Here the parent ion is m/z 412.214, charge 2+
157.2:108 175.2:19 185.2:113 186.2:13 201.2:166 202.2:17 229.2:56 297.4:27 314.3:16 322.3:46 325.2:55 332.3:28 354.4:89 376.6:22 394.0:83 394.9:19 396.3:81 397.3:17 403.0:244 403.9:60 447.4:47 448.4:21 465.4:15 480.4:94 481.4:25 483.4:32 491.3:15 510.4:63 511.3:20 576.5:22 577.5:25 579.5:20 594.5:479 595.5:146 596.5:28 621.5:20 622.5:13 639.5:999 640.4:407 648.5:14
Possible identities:
* AIEEFSK [80%]
Measured neutral mass: 822.413 Da
Peaks accounted for:
510.4 → y4
639.5 → y5
185.2 → b2
157.2 → a2
511.3 → y4 iso1
640.4 → y5 iso1

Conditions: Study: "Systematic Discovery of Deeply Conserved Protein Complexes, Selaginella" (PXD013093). The analysed material came from Selaginella moellendorffii. Sample conditions: run type: fraction series; material: green tissue; extract: native protein extract, size exclusion chromatography; fraction: SEC fraction 30. The enzyme used for digestion was trypsin. The peptides were measured on Orbitrap Fusion Lumos. Fragments were measured at unit resolution, so match them within 0.5 m/z.